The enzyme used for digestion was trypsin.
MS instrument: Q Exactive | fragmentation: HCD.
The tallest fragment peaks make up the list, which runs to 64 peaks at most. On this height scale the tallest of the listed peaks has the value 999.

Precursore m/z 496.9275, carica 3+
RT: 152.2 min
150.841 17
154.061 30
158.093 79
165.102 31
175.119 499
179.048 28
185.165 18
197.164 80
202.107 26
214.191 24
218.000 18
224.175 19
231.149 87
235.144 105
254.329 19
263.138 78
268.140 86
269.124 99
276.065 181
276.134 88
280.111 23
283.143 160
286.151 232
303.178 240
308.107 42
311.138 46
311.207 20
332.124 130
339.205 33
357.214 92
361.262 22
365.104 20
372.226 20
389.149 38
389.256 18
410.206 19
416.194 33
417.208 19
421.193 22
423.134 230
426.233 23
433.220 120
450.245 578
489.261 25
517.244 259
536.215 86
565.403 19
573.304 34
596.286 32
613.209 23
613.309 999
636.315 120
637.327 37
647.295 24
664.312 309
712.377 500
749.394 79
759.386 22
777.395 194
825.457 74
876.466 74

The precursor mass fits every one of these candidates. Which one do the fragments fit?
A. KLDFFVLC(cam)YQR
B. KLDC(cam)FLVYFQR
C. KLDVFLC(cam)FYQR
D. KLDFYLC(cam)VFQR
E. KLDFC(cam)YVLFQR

B
Matching the b and y ions to the spectrum gives 3 for A, 11 for B, 6 for C, 4 for D and 6 for E.

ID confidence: 99%
Annotated peaks:
m/z 175.119: y1 +R
m/z 303.178: y2 +Q
m/z 450.245: y3 +F
m/z 613.309: y4 +Y
m/z 712.377: y5 +V
m/z 825.457: y6 +L
m/z 357.214: b3 +KLD
m/z 517.244: b4 +C(cam)
m/z 664.312: b5 +F
m/z 777.395: b6 +L
m/z 876.466: b7 +V
m/z 158.093: y1-NH3
m/z 286.151: y2-NH3
m/z 433.220: y3-NH3
m/z 596.286: y4-NH3
m/z 224.175: b2-H2O
m/z 339.205: b3-H2O
m/z 759.386: b6-H2O
m/z 214.191: a2
m/z 636.315: a5
m/z 235.144: int VY-CO
m/z 263.138: int VY
m/z 276.065: int DC(cam)
m/z 276.134: int FQ
m/z 280.111: int C(cam)F-CO
m/z 283.143: int YF-CO
m/z 308.107: int C(cam)F
m/z 311.138: int YF
m/z 389.149: int LDC(cam)
m/z 410.206: int VYF
m/z 421.193: int C(cam)FL
m/z 423.134: int DC(cam)F
m/z 536.215: int LDC(cam)F